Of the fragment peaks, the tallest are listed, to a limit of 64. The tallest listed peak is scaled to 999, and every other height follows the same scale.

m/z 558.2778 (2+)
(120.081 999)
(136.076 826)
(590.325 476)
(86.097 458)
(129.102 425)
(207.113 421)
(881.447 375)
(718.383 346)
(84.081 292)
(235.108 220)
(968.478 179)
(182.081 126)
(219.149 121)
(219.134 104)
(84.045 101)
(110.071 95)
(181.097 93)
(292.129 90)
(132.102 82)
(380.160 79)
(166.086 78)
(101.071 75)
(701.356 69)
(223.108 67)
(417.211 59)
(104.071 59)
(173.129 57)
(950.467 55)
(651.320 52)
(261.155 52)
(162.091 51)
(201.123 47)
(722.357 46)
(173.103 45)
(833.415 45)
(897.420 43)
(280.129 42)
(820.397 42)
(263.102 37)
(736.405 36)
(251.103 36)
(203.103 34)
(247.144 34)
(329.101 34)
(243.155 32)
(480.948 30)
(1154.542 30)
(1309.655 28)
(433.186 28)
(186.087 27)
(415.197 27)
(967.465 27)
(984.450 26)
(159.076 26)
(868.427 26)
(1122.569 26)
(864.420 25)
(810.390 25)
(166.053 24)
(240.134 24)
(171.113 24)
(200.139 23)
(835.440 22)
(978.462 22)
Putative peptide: FSYQGRASSL (secure)
Modifications: none
Calculated monoisotopic mass: 1114.5407 Da
Error: +0.3 ppm
Matched intensity: 69%
Bond coverage: 7 of 9
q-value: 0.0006
Protein: 28S rRNA (cytosine-C(5))-methyltransferase (NSUN5, Q96P11)
Organism: Homo sapiens
Neutral mass: 1114.541 Da
Explained peaks: 132.102 (y1) | 219.134 (y2) | 590.325 (y6) | 718.383 (y7) | 881.447 (y8) | 968.478 (y9) | 235.108 (b2) | 810.390 (b7) | 897.420 (b8) | 984.450 (b9) | 201.123 (y2-18) | 701.356 (y7-17) | 864.420 (y8-17) | 950.467 (y9-18) | 380.160 (b3-18) | 207.113 (a2) | 159.076 (int(AS)) | 186.087 (int(QG)) | 223.108 (int(SY-28)) | 251.103 (int(SY)) | 292.129 (int(YQ)) | 84.045 (imm Q-17) | 86.097 (imm L/I) | 101.071 (imm Q) | 120.081 (imm F) | 136.076 (imm Y)

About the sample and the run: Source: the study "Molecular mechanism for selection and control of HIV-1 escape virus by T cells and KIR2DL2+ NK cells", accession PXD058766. The study covers Homo sapiens and Human immunodeficiency virus 1. Sample details: strain: CD4.221-C*12:02; material: B lymphoblastoid cells; treatment: HIV-1 NL4-3 PolV472A infection; genotype: virus Pol V472A mutant; time: 3 days post infection; extract: HLA class I peptides (W6/32 immunoprecipitation); fraction: odd fraction pool. No protease step here; the peptides were measured undigested. Acquisition instrument: Q Exactive HF.